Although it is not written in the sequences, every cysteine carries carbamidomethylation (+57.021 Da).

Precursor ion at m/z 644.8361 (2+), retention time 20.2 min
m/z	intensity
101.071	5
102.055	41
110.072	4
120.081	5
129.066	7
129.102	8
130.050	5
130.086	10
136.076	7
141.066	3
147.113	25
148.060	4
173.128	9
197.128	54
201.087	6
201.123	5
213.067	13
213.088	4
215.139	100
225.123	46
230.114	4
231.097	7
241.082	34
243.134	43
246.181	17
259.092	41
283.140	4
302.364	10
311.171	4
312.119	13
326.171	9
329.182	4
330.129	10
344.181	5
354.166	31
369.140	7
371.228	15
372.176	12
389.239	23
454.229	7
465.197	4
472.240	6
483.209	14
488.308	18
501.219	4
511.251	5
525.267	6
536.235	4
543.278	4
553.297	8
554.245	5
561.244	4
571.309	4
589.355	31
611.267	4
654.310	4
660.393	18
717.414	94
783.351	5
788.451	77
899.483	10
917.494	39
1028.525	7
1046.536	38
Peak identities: 147.11 is y1, 246.18 is y2, 389.24 is y3, 488.31 is y4, 589.36 is y5, 660.39 is y6, 717.41 is y7, 788.45 is y8, 917.49 is y9, 1046.54 is y10, 243.13 is b2, 372.18 is b3, 501.22 is b4, 129.10 is y1-H2O, 130.09 is y1-NH3, 371.23 is y3-H2O, 899.48 is y9-H2O, 1028.53 is y10-H2O, 571.31 is y11-H2O++, 225.12 is b2-H2O, 354.17 is b3-H2O, 483.21 is b4-H2O, 554.25 is b5-H2O, 611.27 is b6-H2O, 783.35 is b8-H2O, 102.06 is a1, 215.14 is a2, 344.18 is a3, 101.07 is internal AG-CO, 129.07 is internal AG, 173.13 is internal TV-CO, 201.09 is internal EA, 201.12 is internal TV, 230.11 is internal GAT, 231.10 is internal EE-CO, 241.08 is internal EE-H2O, 259.09 is internal EE, 312.12 is internal EEA-H2O, 329.18 is internal GATV, 330.13 is internal EEA
Putative IDs:
- ELEEAGATVE[Methyl]VK [good, 90%]
Formula: C55H93N13O22; Error: +1.4 ppm; Share of listed intensity explained: 83%; Bonds covered: 10 of 11; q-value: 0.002; Source protein: Large ribosomal subunit protein bL12 (rplL, Q5ZYQ1); Protein's organism: Legionella pneumophila; Observed mass: 1287.658 Da

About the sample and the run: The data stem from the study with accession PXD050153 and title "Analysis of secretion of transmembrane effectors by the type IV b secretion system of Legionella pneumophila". The sample material stems from Legionella pneumophila. Proteins were cut into peptides with trypsin. Fragmentation by HCD; spectra measured on Q Exactive.